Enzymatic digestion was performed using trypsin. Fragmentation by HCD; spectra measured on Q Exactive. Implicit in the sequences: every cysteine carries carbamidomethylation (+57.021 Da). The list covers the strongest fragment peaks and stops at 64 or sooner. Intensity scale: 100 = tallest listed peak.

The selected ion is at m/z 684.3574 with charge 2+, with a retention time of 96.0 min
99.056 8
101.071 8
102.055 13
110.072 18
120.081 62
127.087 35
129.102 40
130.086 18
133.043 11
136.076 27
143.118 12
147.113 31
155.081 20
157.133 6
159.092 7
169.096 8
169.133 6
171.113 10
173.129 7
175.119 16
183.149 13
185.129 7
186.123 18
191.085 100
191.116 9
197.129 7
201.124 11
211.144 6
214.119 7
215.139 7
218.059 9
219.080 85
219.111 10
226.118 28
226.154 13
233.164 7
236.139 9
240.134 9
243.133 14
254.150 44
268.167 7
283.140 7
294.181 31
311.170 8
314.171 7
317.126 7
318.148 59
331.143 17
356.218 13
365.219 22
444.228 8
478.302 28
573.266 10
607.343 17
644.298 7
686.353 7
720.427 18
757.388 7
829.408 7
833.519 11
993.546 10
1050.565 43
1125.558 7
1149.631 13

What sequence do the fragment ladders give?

The precursor is at m/z 684.3574, its charge is 2+, and its neutral mass is 1366.700 Da.

y ladder (C-terminus first), start = water + proton (19.018):
y1 147.113: +128.095 = K
y2 294.181: +147.068 = F
y3 365.219: +71.038 = A
y4 478.302: +113.083 = L/I
y5 607.343: +129.041 = E
y6 720.427: +113.084 = L/I
y7 833.519: +113.092 = L/I
y8 993.546: +160.027 = C(+57.02)
y9 1050.565: +57.019 = G
y10 1149.631: +99.066 = V
Gap between the last y ion and the whole peptide (MH+): 218.08 = a gap that could be A + M(+15.99), or M + S

b series, N-terminal end first, starting from the mass of a proton (1.007):
b2 219.080: +218.073 = a gap that could be A + M(+15.99), or M + S
b3 318.148: +99.068 = V

What the steps support is <gap 218.073>VGCLLELAFK; they leave the rest open. I and L are not distinguished.

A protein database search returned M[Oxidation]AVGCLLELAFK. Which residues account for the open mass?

218.073: M[Oxidation]A, 218.073 by calculation
Calculated mass 1366.699 Da; observed 1366.700 Da.

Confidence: 0.99
Peak identities: 191.085 a2, 219.080 b2, 120.081 imm(F), 318.148 b3, 254.150 b3-CH4SO, 1050.565 y9, 129.102 y1-H2O, 294.181 y2, 147.113 y1, 478.302 y4, 365.219 y3, 155.081 b2-CH4SO, 720.427 y6, 130.086 y1-NH3, 331.143 internal-GCL, 607.343 y5, 243.133 internal-LE, 356.218 internal-LLE, 1149.631 y10, 102.055 imm(E), 143.118 internal-AV-CO, 133.043 imm(C(cam)), 833.519 y7, 171.113 internal-AV, 219.111 internal-AF, 993.546 y8, 191.116 internal-AF-CO, 218.059 internal-GC, 444.228 internal-GCLL, 311.170 b4-CH4SO, 317.126 internal-VGC, 185.129 internal-LA, 215.139 internal-LE-CO, 314.171 internal-ELA, 157.133 internal-LA-CO